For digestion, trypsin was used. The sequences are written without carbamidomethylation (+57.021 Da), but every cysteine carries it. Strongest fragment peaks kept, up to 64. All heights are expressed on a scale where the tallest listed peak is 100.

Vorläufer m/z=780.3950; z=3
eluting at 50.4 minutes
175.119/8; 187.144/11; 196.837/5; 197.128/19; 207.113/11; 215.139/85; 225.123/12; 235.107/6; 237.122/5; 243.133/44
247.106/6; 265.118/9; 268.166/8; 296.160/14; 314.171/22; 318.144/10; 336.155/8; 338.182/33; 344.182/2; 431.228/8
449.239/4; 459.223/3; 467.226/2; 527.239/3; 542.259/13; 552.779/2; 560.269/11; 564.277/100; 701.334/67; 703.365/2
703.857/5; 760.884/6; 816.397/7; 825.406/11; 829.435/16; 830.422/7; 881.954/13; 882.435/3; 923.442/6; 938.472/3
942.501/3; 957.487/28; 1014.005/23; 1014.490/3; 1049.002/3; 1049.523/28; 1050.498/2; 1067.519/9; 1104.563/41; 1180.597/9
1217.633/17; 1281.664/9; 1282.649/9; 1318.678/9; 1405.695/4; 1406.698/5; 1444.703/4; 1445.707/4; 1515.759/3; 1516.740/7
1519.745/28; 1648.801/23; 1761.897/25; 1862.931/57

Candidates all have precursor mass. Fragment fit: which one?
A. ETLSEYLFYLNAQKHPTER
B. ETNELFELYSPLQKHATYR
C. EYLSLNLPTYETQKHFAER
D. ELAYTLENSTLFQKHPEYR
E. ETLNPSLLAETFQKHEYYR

Answer: D
How many b and y ions does each candidate match? 3 for A, 2 for B, 1 for C, 18 for D and 4 for E.

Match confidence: near certain
Peak annotations:
  175.12 y(1)
  207.11 int. AY-CO
  215.14 a(2)
  225.12 b(2)-H2O
  235.11 int. AY
  237.12 int. YT-CO
  243.13 b(2)
  247.11 int. YT-H2O
  265.12 int. YT
  296.16 b(3)-H2O
  314.17 b(3)
  318.14 int. AYT-H2O
  336.16 int. AYT
  338.18 y(2)
  344.18 int. TLE
  449.24 int. LAYT
  459.22 b(4)-H2O
  467.23 y(3)
  552.78 y(8)^2
  560.27 b(5)-H2O
  564.28 y(4)
  701.33 y(5)
  703.37 y(11)^2
  816.40 y(13)-NH3^2
  829.44 y(6)
  957.49 y(7)
  1104.56 y(8)
  1217.63 y(9)
  1318.68 y(10)
  1519.75 y(12)
  1648.80 y(13)
  1761.90 y(14)
  1862.93 y(15)